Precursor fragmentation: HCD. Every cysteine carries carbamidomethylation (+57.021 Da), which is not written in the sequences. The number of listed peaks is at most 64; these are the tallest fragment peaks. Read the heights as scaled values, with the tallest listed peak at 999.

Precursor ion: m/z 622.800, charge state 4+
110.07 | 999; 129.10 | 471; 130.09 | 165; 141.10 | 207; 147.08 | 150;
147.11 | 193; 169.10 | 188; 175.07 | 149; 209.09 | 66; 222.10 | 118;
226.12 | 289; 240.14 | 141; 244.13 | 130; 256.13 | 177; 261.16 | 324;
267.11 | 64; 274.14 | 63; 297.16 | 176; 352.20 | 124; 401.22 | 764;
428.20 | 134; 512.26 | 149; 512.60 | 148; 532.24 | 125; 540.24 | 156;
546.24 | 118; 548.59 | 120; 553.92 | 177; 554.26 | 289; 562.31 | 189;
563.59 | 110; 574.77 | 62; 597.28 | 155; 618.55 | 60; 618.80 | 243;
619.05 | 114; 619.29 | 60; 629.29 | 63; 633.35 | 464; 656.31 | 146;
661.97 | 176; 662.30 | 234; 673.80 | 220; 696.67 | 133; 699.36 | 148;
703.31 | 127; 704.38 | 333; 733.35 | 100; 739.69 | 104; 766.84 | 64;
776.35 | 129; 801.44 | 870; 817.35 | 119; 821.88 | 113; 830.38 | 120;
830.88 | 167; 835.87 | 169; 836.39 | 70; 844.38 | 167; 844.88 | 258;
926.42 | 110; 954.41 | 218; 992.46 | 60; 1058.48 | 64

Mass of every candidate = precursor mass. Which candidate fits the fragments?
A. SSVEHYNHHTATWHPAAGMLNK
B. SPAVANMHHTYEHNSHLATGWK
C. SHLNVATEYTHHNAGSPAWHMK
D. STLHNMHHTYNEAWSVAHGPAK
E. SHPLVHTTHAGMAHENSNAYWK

Answer: A

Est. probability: 0.99
Explained peaks: imm H at 110.07, y_1-H2O at 129.10, y_1-NH3 at 130.09, PA-CO internal at 141.10, a_2 at 147.08, y_1 at 147.11, PA internal at 169.10, b_2 at 175.07, PAA internal at 240.14, y_2-NH3 at 244.13, b_3-H2O at 256.13, y_2 at 261.16, EH internal at 267.11, b_3 at 274.14, PAAG internal at 297.16, y_8++ at 401.22, PAAGM internal at 428.20, y_14+++ at 512.26, b_5 at 540.24, b_9++ at 546.24, y_5 at 562.31, precursor-NH3++++ at 618.55, b_16+++ at 619.29, y_6 at 633.35, b_18+++ at 661.97, b_18+++ isotope at 662.30, b_12-H2O++ at 673.80, y_13++ at 699.36, b_6 at 703.31, y_7 at 704.38, b_13-H2O++ at 766.84, y_8 at 801.44, b_7 at 817.35, b_14-NH3++ at 835.87, b_14++ at 844.38, b_14++ isotope at 844.88, a_8 at 926.42, b_8 at 954.41, b_18++ at 992.46